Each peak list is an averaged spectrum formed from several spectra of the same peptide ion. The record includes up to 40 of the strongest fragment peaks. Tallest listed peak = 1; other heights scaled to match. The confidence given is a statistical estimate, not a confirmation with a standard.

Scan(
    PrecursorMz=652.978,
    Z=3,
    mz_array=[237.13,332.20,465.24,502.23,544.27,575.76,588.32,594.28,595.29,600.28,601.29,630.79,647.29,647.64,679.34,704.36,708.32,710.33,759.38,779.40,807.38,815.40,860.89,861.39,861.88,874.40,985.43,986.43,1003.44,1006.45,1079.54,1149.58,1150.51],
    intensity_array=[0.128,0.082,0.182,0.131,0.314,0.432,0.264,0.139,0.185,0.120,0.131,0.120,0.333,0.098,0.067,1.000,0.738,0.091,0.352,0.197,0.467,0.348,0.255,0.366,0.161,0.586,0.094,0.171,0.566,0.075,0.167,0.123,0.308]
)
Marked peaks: 237.13 is b2, 332.20 is b3-H2O, 465.24 is b4, 502.23 is y8++, 575.76 is y9++, 588.32 is y4, 594.28 is b5, 647.29 is precursor-NH3+++, 647.64 is precursor-NH3+++ M+1, 708.32 is b6, 759.38 is y6, 779.40 is a7, 807.38 is b7, 860.89 is y14++, 861.39 is y14++ M+1, 861.88 is y14++ M+2, 874.40 is y7, 985.43 is y8-H2O, 986.43 is y8-NH3, 1003.44 is y8, 1150.51 is y9
Suggested sequence: HVLDENVFEDGNHIYR (prob. 99%)
Modified residues: none
Elemental formula: C86H125N25O28
Intensity explained: 69%
Backbone bonds with an ion: 9 of 15

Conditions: The sample under study is from Zea mays. Acquired with CID fragmentation.